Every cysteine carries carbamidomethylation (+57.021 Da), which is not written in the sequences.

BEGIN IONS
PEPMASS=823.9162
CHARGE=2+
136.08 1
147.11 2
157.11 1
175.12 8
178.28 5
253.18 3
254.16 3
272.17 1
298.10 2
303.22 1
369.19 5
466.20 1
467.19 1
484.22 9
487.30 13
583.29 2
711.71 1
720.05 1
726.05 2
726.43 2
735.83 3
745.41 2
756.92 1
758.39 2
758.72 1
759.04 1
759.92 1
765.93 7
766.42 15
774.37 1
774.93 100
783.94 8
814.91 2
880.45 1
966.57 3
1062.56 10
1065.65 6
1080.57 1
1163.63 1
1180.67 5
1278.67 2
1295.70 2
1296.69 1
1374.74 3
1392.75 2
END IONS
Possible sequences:
* RPDDVPLSLS[+79.9663]PSKR: probable, 95%
Elemental formula: C67H116N21O25P
Share of listed intensity explained: 73%
Cleavages seen: 8 of 13
Assignments:
| m/z | ion |
|---|---|
| 774.93 | parent-H3PO4++ |
| 487.30 | y4 |
| 1062.56 | b10-H3PO4 |
| 484.22 | b4 |
| 175.12 | y1 |
| 1065.65 | y10-H3PO4 |
| 369.19 | b3 |
| 1180.67 | y11-H3PO4 |
| 254.16 | b2 |
| 966.57 | y9-H3PO4 |
| 1374.74 | b13-H3PO4 |
| 583.29 | b5 |
| 1295.70 | y12-H3PO4 |
| 814.91 | parent-H2O++ |
| 1392.75 | y13-H3PO4 |
| 1163.63 | y10 |
| 303.22 | y2 |
| 467.19 | b4-NH3 |
| 466.20 | b4-H2O |
| 157.11 | y1-H2O |
| 880.45 | b8 |

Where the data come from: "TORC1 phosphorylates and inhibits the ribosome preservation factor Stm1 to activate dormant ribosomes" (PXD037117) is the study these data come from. Species listed for the study: Saccharomyces cerevisiae and Homo sapiens. Experimental condition: extract: phosphopeptides (Fe(III)-IMAC enrichment). MS used: Orbitrap Fusion Lumos.